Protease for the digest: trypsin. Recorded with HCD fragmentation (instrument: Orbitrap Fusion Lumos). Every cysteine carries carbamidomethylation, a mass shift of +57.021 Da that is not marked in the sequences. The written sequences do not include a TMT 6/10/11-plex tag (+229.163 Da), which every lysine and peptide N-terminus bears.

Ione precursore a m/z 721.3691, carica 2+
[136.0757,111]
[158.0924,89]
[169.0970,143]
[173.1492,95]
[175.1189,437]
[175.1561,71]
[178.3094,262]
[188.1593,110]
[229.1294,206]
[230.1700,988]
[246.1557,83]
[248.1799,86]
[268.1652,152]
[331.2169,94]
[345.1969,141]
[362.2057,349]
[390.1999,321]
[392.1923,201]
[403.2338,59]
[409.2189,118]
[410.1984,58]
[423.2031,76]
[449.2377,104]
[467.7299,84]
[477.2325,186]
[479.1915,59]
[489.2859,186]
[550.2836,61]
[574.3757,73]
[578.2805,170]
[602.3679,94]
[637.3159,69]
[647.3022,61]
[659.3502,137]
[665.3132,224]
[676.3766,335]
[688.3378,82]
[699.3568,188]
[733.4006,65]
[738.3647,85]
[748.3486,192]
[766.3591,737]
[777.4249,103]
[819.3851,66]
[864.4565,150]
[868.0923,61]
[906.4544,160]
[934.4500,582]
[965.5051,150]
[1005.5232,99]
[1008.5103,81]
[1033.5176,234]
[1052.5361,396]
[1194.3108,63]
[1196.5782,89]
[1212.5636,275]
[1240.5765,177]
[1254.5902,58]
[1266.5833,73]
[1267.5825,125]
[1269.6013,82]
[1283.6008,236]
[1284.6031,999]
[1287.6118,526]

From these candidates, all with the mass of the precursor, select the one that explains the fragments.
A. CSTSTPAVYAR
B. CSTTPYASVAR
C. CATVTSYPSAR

A, which is CSTSTPAVYAR. Matches (b and y ions) = 16 for A, 9 for B and 5 for C.

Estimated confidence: confident, 99%
Assignments:
mz,ion
136.0757,imm. Y
158.0924,y1-NH3
169.0970,PA internal
175.1189,y1
229.1294,y2-NH3
230.1700,tag ion
246.1557,y2
268.1652,PAV internal
362.2057,a1
390.1999,b1
392.1923,y3-NH3
409.2189,y3
449.2377,a2
477.2325,b2
550.2836,a3
578.2805,b3
637.3159,a4
647.3022,b4-H2O
659.3502,y6-NH3
665.3132,b4
676.3766,y6
738.3647,a5
748.3486,b5-H2O
766.3591,b5
777.4249,y7
864.4565,y8
906.4544,a7
934.4500,b7
965.5051,y9
1005.5232,a8
1033.5176,b8
1052.5361,y10
1196.5782,b9